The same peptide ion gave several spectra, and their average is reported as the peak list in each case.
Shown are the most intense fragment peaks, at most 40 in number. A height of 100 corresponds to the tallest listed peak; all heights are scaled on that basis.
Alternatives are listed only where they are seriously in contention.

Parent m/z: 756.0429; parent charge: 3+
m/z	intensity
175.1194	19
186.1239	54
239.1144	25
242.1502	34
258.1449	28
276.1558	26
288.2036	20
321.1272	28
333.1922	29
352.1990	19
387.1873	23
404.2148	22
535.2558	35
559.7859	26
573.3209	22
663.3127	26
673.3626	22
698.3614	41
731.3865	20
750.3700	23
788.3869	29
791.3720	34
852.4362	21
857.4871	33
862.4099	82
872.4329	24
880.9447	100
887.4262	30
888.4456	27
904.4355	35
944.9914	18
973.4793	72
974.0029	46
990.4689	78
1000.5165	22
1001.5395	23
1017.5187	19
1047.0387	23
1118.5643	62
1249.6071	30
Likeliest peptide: [Acetyl]-MFGKGGLGNLMKQAQQMQEK
Conf.: secure
Modified residues: acetylation on the N-terminus; Elemental formula: C96H160N28O29S3; Theoretical neutral mass: 2265.1068 Da; Matched intensity: 66%; Bond coverage: 15 of 19; Taxon: Escherichia coli; Residues whose order the peaks leave open: G6-N9, E19-K20
Peaks accounted for:
- y_2 +EK, 276.1558
- y_3 +Q, 404.2148
- y_4 +M, 535.2558
- y_5 +Q, 663.3127
- y_6 +Q, 791.3720
- y_7 +A, 862.4099
- y_8 +Q, 990.4689
- y_9 +K, 1118.5643
- y_9++, 559.7859
- y_10 +M, 1249.6071
- y_15++, 852.4362
- y_16++ +G, 880.9447
- y_17++ +K, 944.9914
- y_19++ +FG, 1047.0387
- y_19+++, 698.3614
- b_2 +[Acetyl]-MF, 321.1272
- b_9, 904.4355
- b_10 +L, 1017.5187
- y_2-H2O, 258.1449
- y_3-NH3, 387.1873
- y_16-NH3++, 872.4329
- prec-NH3+++, 750.3700
- int GK, 186.1239
- int FGK, 333.1922

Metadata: Sample source (organism): Escherichia coli. Fragmented using HCD.